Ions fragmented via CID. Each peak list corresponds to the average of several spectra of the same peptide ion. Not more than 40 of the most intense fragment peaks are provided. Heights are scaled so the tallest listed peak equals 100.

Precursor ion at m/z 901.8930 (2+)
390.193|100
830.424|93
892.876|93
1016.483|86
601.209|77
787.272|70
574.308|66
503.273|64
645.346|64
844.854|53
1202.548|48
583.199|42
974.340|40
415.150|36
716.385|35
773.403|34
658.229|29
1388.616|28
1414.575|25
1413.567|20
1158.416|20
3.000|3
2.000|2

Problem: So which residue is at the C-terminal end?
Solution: It is lysine (K).

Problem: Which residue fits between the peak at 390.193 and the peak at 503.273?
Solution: The gap equals 113.080 and corresponds to leucine or isoleucine (L/I), which has a residue mass of 113.084.

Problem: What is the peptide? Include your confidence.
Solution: GGGGGEGEGEGEGGAAAIDAGK
Certainty: 99%

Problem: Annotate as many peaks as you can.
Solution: y4 = 390.193, b6 = 415.150, y5 = 503.273, y6 = 574.308, b8-H2O = 583.199, b8 = 601.209, y7 = 645.346, b9 = 658.229, y8 = 716.385, y9 = 773.403, b10 = 787.272, y10 = 830.424, y20(2+) = 844.854, p-H2O(2+) = 892.876, y12 = 1016.483, b15 = 1158.416, y14 = 1202.548, y16 = 1388.616, b18 = 1413.567, b18 iso1 = 1414.575

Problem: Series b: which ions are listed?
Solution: b6, b8, b9, b10, b15 and b18.

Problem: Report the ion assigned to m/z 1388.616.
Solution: Ion: y16. m/z: 1388.616. Corresponds to the last 16 residues (GEGEGEGGAAAIDAGK), charge 1+.

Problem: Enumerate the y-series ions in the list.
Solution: y4, y5, y6, y7, y8, y9, y10, y12, y14, y16 and y20.